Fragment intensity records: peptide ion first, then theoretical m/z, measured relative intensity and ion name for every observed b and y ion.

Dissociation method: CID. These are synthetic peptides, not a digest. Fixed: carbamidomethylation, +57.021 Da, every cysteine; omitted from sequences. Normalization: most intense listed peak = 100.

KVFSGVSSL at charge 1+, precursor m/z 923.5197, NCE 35
306.166	2	y3
375.239	5	b3
462.271	14	b4
519.293	10	b5
549.288	11	y6
618.361	100	b6
696.356	26	y7
705.393	46	b7
792.425	58	b8
795.425	8	y8

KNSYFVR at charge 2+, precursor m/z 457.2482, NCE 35
175.119	5	y1
243.145	3	b2
247.124	2	b4++
274.187	2	y2
292.663	23	y4++
330.177	1	b3
393.201	4	y6++
421.256	7	y3
493.241	2	b4
584.319	8	y4
640.309	1	b5
671.351	37	y5
739.377	6	b6
785.394	100	y6

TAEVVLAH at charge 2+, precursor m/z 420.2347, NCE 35
156.077	10	y1
173.092	58	b2
220.137	1	y4++
227.114	12	y2
302.135	25	b3
334.192	9	y6++
340.198	26	y3
369.711	2	y7++
401.203	31	b4
439.266	55	y4
500.271	13	b5
538.335	45	y5
613.356	6	b6
667.377	100	y6
684.393	3	b7
738.414	2	y7

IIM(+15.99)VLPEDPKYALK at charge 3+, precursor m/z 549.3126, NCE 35
227.175	6	b2
360.226	15	y6++
374.211	7	b3
417.740	1	y7++
473.279	3	b4
530.787	11	y9++
586.363	4	b5
587.329	13	y10++
636.864	29	y11++
710.381	100	y12++
719.445	2	y6
766.923	5	y13++
927.486	2	b8
1060.567	3	y9